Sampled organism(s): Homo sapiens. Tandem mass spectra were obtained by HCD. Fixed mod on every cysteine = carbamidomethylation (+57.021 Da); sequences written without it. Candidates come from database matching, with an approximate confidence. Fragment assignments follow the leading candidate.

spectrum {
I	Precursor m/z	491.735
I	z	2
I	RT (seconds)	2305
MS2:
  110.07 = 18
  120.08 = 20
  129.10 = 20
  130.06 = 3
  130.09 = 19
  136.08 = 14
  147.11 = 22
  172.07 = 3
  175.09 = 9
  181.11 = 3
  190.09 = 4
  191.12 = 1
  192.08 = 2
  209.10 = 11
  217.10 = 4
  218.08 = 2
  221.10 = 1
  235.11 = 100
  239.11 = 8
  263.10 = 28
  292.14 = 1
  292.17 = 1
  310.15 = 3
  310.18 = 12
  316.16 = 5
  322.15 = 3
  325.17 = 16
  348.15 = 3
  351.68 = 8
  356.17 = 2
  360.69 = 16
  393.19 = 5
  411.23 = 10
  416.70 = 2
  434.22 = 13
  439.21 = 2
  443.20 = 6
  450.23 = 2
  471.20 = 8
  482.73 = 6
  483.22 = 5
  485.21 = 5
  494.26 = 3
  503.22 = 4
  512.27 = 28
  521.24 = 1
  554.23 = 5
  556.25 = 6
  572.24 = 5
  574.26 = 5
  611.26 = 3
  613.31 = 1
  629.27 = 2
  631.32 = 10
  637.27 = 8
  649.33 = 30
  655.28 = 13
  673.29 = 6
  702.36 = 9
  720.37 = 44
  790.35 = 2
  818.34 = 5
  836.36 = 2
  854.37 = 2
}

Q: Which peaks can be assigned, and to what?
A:
147.11 y1 +K
310.18 y2 +Y
411.23 y3 +T
512.27 y4 +T
649.33 y5 +H
325.17 y5++
720.37 y6 +A
360.69 y6++
434.22 y7++ +F
263.10 b2 +DF
471.20 b4 +AH
572.24 b5 +T
673.29 b6 +T
836.36 b7 +Y
129.10 y1-H2O
130.09 y1-NH3
292.17 y2-H2O
494.26 y4-H2O
631.32 y5-H2O
316.16 y5-H2O++
702.36 y6-H2O
351.68 y6-H2O++
554.23 b5-H2O
655.28 b6-H2O
818.34 b7-H2O
235.11 a2
443.20 a4
482.73 precursor-H2O++
483.22 precursor-NH3++
181.11 internal-AH-CO
209.10 internal-AH
221.10 internal-HT-H2O
239.11 internal-HT
292.14 internal-AHT-H2O
310.15 internal-AHT
356.17 internal-FAH
503.22 internal-HTTY
110.07 Imm-H
120.08 Imm-F
136.08 Imm-Y

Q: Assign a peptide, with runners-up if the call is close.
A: DFAHTTYK
How sure: very high